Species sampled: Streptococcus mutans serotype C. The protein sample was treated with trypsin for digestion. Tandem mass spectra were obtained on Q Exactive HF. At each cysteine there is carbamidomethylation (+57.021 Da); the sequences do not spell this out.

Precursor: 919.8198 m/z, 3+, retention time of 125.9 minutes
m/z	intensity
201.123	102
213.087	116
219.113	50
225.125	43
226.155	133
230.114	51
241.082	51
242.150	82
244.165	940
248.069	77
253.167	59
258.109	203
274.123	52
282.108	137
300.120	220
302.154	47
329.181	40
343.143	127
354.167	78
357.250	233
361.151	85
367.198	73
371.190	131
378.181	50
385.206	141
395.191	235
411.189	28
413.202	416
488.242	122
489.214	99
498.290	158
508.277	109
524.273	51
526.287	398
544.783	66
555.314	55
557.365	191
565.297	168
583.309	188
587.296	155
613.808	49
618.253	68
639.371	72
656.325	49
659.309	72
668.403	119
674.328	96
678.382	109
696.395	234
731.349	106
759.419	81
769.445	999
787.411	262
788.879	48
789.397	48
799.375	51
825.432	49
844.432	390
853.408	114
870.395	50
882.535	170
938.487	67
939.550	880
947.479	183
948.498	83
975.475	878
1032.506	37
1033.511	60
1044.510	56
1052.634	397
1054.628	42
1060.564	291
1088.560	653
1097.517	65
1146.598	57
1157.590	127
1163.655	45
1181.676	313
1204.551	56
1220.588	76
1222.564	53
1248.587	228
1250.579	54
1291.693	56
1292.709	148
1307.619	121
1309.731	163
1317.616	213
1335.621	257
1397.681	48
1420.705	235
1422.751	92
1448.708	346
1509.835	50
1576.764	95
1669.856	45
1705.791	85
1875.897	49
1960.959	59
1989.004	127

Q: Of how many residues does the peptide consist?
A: Number of residues: 25.

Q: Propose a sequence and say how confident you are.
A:
- IRGMESLGMICSLQELGLPDSIIPK - almost certain, 99%

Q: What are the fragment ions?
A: 201.123 SL internal, 213.087 PD internal, 226.155 y2-H2O, 230.114 QE-CO internal, 242.150 LQ internal, 244.165 y2, 248.069 CS internal, 253.167 b2-NH3, 258.109 QE internal, 274.123 IC internal, 282.108 PDS-H2O internal, 300.120 PDS internal, 302.154 LGM internal, 329.181 SLQ internal, 343.143 ICS-H2O internal, 357.250 y3, 361.151 ICS internal, 371.190 LQE internal, 385.206 b7-H2O++, 413.202 LPDS internal, 488.242 b9++, 489.214 CSLQ internal, 526.287 PDSII internal, 544.783 b10++, 557.365 y5, 587.296 b5, 656.325 b6-H2O, 659.309 b12-H2O++, 674.328 b6, 759.419 a7, 769.445 y7, 787.411 b7, 788.879 b14++, 844.432 b8, 853.408 b15++, 882.535 y8, 939.550 y9, 947.479 a9, 948.498 y17-H2O++, 975.475 b9, 1052.634 y10, 1060.564 a10, 1088.560 b10, 1163.655 y11-H2O, 1181.676 y11, 1220.588 a11, 1248.587 b11, 1292.709 y12-NH3, 1307.619 a12, 1309.731 y12, 1317.616 b12-H2O, 1335.621 b12, 1420.705 a13, 1448.708 b13, 1576.764 b14, 1705.791 b15, 1875.897 b17, 1989.004 b18

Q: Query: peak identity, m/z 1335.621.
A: m/z 1335.621 represents b12, namely the first 12 residues (IRGMESLGMICS), charge 1+.

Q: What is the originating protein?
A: Phenylalanine--tRNA ligase beta subunit (pheT, Q8CWX2), residues 109 to 133.